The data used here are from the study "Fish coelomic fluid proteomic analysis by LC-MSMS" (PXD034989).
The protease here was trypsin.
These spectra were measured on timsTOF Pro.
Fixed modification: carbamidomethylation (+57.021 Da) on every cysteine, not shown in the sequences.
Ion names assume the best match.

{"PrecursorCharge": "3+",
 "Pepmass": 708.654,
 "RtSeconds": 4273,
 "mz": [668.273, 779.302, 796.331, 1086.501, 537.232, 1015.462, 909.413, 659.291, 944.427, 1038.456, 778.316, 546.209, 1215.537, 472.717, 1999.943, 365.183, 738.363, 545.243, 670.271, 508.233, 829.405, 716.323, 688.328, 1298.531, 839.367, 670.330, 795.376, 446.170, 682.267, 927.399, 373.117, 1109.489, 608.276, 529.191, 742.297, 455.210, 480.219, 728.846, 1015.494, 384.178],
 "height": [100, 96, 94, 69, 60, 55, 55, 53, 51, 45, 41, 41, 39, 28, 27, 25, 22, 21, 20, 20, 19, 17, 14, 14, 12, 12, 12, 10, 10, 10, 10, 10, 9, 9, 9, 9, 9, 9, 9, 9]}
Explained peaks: 365.183 (y3+) | 537.232 (y5+) | 668.273 (y6+) | 796.331 (y7+) | 909.413 (y8+) | 455.210 (y8++) | 1038.456 (y9+) | 1109.489 (y10+) | 546.209 (b4+) | 659.291 (b5+) | 716.323 (b6+) | 829.405 (b7+) | 944.427 (b8+) | 472.717 (b8++) | 1015.462 (b9+) | 508.233 (b9++) | 1086.501 (b10+) | 1215.537 (b11+) | 608.276 (b11++) | 728.846 (b13++) | 778.316 (y7-H2O+) | 779.302 (y7-NH3+) | 927.399 (b8-NH3+)
Possible peptides:
#1 NYMHIGIDAAELQMGDSMK, probability 0.99
Modified residues: none; Calculated mass: 2122.9486 Da; Explained intensity: 81%; Cleavages seen: 12 of 18; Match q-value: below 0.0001; Neutral mass: 2122.940 Da; Stretches of unproven order: N1-H4, G15-D16, S17-K19